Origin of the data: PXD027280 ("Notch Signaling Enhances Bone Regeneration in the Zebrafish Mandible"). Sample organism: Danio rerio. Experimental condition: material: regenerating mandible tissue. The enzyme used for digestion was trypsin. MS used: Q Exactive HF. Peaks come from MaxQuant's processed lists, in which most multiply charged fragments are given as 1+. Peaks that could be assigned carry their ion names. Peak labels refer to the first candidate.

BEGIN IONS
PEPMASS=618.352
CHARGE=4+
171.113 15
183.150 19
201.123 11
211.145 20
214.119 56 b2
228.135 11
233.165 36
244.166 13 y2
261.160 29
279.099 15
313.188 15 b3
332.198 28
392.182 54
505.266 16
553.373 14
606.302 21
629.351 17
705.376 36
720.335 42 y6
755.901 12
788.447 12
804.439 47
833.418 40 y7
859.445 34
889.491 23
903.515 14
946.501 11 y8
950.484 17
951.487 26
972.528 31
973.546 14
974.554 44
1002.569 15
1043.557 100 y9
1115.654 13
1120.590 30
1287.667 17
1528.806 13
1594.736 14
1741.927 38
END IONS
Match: VNVPVVGGHAGITIIPLISQC(cam)TPK
ID confidence: 0.90
Calculated mass: 2469.3778 Da | Intensity explained: 27% | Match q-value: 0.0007 | From protein: Malate dehydrogenase (mdh2, Q7T334) | Position in protein: 191-214 | Species: Danio rerio | Stretches of unproven order: V1-N2, P4-I15, S19-T22, P23-K24